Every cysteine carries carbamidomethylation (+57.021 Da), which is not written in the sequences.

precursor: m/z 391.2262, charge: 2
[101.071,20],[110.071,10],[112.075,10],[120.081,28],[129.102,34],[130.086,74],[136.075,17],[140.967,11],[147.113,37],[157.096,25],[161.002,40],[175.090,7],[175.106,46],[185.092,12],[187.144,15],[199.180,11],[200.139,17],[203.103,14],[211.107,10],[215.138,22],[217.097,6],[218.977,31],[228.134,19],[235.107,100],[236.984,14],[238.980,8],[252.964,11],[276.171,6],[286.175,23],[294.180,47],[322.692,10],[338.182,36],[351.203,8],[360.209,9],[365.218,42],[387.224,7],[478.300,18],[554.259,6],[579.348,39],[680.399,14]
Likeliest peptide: TTTLAFK (almost certain)
PTMs: none
Chemical formula: C36H60N8O11
Calculated monoisotopic mass: 780.4382 Da
Precursor mass error: -0.4 ppm
Share of listed intensity explained: 52%
Cleavages seen: 6 of 6
Measured neutral mass: 780.438 Da
Order taken from the database: none
Annotation: y1 +K = 147.113 | y2 +F = 294.180 | y3 +A = 365.218 | y4 +L = 478.300 | y5 +T = 579.348 | y6 +T = 680.399 | b2 +TT = 203.103 | y1-H2O = 129.102 | y1-NH3 = 130.086 | y2-H2O = 276.171 | b2-H2O = 185.092 | a2 = 175.106 | int TL-CO = 187.144 | int TL = 215.138 | int TLA = 286.175 | int TTLA = 387.224 | immonium F = 120.081

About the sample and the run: Enzymatic digestion was performed using trypsin. The peptides were measured on Orbitrap Fusion Lumos.